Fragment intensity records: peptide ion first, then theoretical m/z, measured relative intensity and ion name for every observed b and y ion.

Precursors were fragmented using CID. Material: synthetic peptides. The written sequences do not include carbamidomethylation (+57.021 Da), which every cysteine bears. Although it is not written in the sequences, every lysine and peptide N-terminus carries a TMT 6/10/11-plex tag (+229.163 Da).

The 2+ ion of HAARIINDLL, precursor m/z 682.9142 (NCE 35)
    367.229: 60 = b1
    389.748: 10 = b5 2+
    438.266: 40 = b2
    446.290: 60 = b6 2+
    464.285: 10 = y8 2+
    503.311: 60 = b7 2+
    509.303: 20 = b3
    560.825: 999 = b8 2+
    587.340: 10 = y5
    617.367: 529 = b9 2+
    665.404: 80 = b4
    778.489: 10 = b5
    856.525: 10 = y7
    891.573: 30 = b6
    927.562: 40 = y8
    998.599: 100 = y9
    1005.616: 20 = b7
    1120.642: 10 = b8

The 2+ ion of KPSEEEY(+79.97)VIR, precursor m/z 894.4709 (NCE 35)
    387.271: 10 = y3
    515.303: 10 = b5 2+
    579.824: 30 = b6 2+
    587.428: 999 = b1
    630.301: 130 = y4
    684.481: 10 = b2
    701.339: 80 = b7 2+
    750.873: 140 = b8 2+
    759.344: 180 = y5
    771.513: 40 = b3
    807.415: 100 = b9 2+
    900.555: 50 = b4
    1029.598: 130 = b5
    1104.461: 180 = y8
    1158.641: 130 = b6
    1201.514: 729 = y9
    1401.670: 10 = b7
    1500.739: 30 = b8
    1613.823: 100 = b9

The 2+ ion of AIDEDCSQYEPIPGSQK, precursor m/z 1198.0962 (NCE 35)
    376.276: 50 = y1
    414.291: 20 = b2
    504.334: 40 = y2
    529.318: 180 = b3
    591.366: 30 = y3
    648.388: 30 = y4
    658.361: 50 = b4
    731.891: 10 = y11 2+
    745.441: 999 = y5
    773.388: 320 = b5
    858.525: 30 = y6
    933.419: 50 = b6
    955.577: 480 = y7
    1020.451: 30 = b7
    1084.620: 120 = y8
    1148.509: 140 = b8
    1247.683: 60 = y9
    1311.572: 230 = b9
    1375.742: 20 = y10
    1440.615: 549 = b10
    1462.774: 30 = y11
    1537.668: 50 = b11
    1622.805: 290 = y12
    1650.752: 729 = b12
    1737.832: 40 = y13
    1804.826: 20 = b14
    1866.874: 140 = y14
    1891.858: 30 = b15
    1981.901: 30 = y15

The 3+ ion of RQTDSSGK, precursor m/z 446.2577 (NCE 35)
    193.639: 10 = b1 2+
    217.152: 10 = y2 2+
    257.669: 20 = b2 2+
    260.668: 10 = y3 2+
    304.184: 20 = y4 2+
    308.192: 20 = b3 2+
    365.706: 999 = b4 2+
    376.276: 60 = y1
    386.271: 60 = b1
    409.222: 70 = b5 2+
    412.222: 10 = y6 2+
    433.297: 190 = y2
    481.249: 20 = b7 2+
    514.330: 10 = b2
    520.329: 110 = y3
    607.361: 539 = y4
    722.388: 20 = y5
    730.405: 30 = b4

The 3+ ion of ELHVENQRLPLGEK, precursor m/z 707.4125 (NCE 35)
    305.182: 32 = b3 2+
    359.213: 322 = b1
    376.276: 516 = y1
    386.742: 32 = y5 2+
    419.237: 32 = b5 2+
    472.297: 226 = b2
    476.258: 64 = b6 2+
    505.318: 97 = y2
    521.335: 129 = y7 2+
    540.288: 97 = b7 2+
    562.340: 290 = y3
    585.364: 161 = y8 2+
    609.356: 709 = b3
    618.338: 548 = b8 2+
    642.385: 870 = y9 2+
    674.880: 838 = b9 2+
    675.424: 999 = y4
    756.441: 322 = y11 2+
    772.477: 612 = y5
    779.949: 129 = b11 2+
    808.460: 97 = b12 2+
    824.970: 483 = y12 2+
    837.467: 548 = b5
    872.981: 612 = b13 2+
    881.512: 741 = y13 2+
    885.561: 354 = y6
    951.510: 129 = b6
    1079.568: 32 = b7

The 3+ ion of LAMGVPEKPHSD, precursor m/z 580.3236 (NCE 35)
    358.136: 30 = y3
    406.727: 40 = y5 2+
    414.291: 10 = b2
    455.188: 220 = y4
    519.775: 430 = y7 2+
    545.332: 30 = b3
    569.309: 10 = y8 2+
    602.353: 110 = b4
    642.891: 999 = b8 2+
    691.418: 30 = b9 2+
    698.858: 10 = y11 2+
    701.422: 300 = b5
    759.947: 40 = b10 2+
    927.517: 30 = b7
    1038.542: 40 = y7

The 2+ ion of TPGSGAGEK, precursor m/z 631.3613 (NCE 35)
    331.218: 390 = b1
    376.276: 140 = y1
    466.256: 200 = y8 2+
    485.292: 20 = b3
    505.318: 40 = y2
    562.340: 80 = y3
    572.324: 50 = b4
    690.398: 70 = y5
    700.383: 40 = b6
    757.404: 10 = b7
    777.430: 50 = y6
    834.452: 40 = y7
    886.447: 90 = b8
    931.505: 999 = y8

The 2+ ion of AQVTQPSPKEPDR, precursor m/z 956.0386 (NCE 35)
    301.207: 86 = b1
    387.199: 172 = y3
    429.266: 258 = b2
    516.241: 86 = y4
    528.334: 224 = b3
    529.296: 34 = y7 2+
    577.822: 86 = y8 2+
    629.382: 207 = b4
    641.851: 17 = y9 2+
    692.375: 17 = y10 2+
    698.422: 86 = b9 2+
    741.909: 86 = y11 2+
    757.441: 706 = b5
    762.943: 86 = b10 2+
    805.939: 52 = y12 2+
    854.493: 121 = b6
    868.983: 827 = b12 2+
    873.499: 103 = y5
    941.525: 241 = b7
    970.552: 241 = y6
    1038.578: 17 = b8
    1057.584: 103 = y7
    1154.637: 999 = y8
    1282.695: 52 = y9
    1383.743: 344 = y10
    1395.836: 103 = b9
    1482.811: 172 = y11
    1524.879: 413 = b10
    1610.870: 86 = y12
    1736.958: 706 = b12